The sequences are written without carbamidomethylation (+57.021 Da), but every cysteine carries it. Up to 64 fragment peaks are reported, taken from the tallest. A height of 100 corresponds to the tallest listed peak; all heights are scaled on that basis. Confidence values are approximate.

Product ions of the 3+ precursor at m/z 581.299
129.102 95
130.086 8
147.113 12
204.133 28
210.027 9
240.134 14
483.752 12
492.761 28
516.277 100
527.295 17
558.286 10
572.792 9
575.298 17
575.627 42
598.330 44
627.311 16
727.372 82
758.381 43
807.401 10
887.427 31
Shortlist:
1) RPSSVAEKENQPSGAGK 99%
Matched intensity: 93%
Protein's organism: Drosophila melanogaster
Identified fragments: y1 = 147.113, y2 = 204.133, y6 = 516.277, y8 = 758.381, y9 = 887.427, y11++ = 572.792, b5 = 527.295, b6 = 598.330, b7 = 727.372, b9++ = 492.761, y1-H2O = 129.102, y1-NH3 = 130.086, y7-NH3 = 627.311, b9-H2O++ = 483.752, parent-H2O+++ = 575.298, parent-NH3+++ = 575.627

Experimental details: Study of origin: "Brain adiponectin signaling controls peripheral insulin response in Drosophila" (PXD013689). Sample from Drosophila melanogaster. Sample details: material: whole larvae lysate; extract: anti-Myc immunoprecipitation. The peptides result from digestion with trypsin. Instrument used: Q Exactive.